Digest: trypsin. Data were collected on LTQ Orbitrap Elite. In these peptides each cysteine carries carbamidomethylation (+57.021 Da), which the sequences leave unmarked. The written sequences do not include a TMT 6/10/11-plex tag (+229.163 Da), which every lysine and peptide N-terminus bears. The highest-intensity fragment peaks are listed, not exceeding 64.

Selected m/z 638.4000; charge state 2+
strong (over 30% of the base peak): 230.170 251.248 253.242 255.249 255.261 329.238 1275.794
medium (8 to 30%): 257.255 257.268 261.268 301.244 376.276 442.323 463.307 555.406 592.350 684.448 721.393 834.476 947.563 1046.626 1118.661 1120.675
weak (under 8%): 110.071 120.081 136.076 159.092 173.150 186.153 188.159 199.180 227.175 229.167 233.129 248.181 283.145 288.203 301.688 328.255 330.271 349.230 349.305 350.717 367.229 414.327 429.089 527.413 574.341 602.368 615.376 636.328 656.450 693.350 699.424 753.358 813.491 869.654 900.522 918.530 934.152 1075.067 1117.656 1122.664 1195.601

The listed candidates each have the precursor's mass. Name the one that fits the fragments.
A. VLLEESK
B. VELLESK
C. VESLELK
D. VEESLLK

Which one? A, VLLEESK.

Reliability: high, 99%
Annotated peaks: 230.17 [tag ion]; 329.24 [b1]; 1275.79 [p]; 301.24 [a1]; 442.32 [b2]; 947.56 [y6]; 834.48 [y5]; 376.28 [y1]; 463.31 [y2]; 684.45 [b4]; 721.39 [y4]; 592.35 [y3]; 555.41 [b3]; 813.49 [b5]; 414.33 [a2]; 656.45 [a4]; 900.52 [b6]; 527.41 [a3]; 574.34 [y3-H2O]